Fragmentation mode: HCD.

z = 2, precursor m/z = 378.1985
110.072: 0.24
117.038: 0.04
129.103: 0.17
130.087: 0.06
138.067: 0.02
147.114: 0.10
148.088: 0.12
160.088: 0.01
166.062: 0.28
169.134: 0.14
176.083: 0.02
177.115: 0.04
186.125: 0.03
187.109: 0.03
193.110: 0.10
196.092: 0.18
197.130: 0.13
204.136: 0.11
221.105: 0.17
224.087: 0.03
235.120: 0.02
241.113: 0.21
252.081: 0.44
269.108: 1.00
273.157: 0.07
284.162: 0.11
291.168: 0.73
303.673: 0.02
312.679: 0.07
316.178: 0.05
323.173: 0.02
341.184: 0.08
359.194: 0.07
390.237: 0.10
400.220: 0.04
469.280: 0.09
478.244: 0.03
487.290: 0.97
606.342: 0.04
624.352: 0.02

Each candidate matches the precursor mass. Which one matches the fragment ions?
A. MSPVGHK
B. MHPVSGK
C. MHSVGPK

MHPVSGK, option B.

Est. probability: 99%
Peak annotations: 110.072 is Imm-H, 129.103 is y1-H2O, 130.087 is y1-NH3, 147.114 is y1, 169.134 is PV-CO internal, 186.125 is y2-H2O, 187.109 is y2-NH3, 197.130 is PV internal, 204.136 is y2, 235.120 is HP internal, 241.113 is a2, 269.108 is b2, 273.157 is y3-H2O, 284.162 is PVS internal, 291.168 is y3, 303.673 is y6-H2O^2, 312.679 is y6^2, 341.184 is PVSG internal, 390.237 is y4, 469.280 is y5-H2O, 487.290 is y5, 606.342 is y6-H2O, 624.352 is y6